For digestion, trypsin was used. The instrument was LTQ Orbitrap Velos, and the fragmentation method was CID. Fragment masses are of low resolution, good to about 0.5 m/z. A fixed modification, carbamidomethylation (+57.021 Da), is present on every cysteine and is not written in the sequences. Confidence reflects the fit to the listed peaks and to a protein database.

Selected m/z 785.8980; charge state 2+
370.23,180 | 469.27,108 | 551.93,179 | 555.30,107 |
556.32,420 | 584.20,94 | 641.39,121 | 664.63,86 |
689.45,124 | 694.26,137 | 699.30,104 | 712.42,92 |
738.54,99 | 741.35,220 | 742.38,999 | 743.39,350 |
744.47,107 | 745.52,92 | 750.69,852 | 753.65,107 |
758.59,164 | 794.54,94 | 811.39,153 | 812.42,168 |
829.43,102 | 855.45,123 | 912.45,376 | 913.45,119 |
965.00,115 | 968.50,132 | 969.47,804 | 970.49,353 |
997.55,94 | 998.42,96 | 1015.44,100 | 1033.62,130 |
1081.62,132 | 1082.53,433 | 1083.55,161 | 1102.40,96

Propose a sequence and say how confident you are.
SANSELGGIWSVGQR(+10)
Probability correct: 99%

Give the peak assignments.
y3+ 370.23 | y4+ 469.27 | y5+ 556.32 | y6+ 742.38 | y7+ 855.45 | y8+ 912.45 | y9+ 969.47 | y10+ 1082.53 | b9+ 829.43 | b10+ 1015.44 | b11+ 1102.40 | b6-H2O+ 584.20 | b8-NH3+ 699.30 | b9-H2O+ 811.39 | b9-NH3+ 812.42 | b10-H2O+ 997.55 | b10-NH3+ 998.42 | y6+ M+1 743.39 | y8+ M+1 913.45 | y9+ M+1 970.49 | y10+ M+1 1083.55

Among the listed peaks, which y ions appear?
y3, y4, y5, y6, y7, y8, y9 and y10.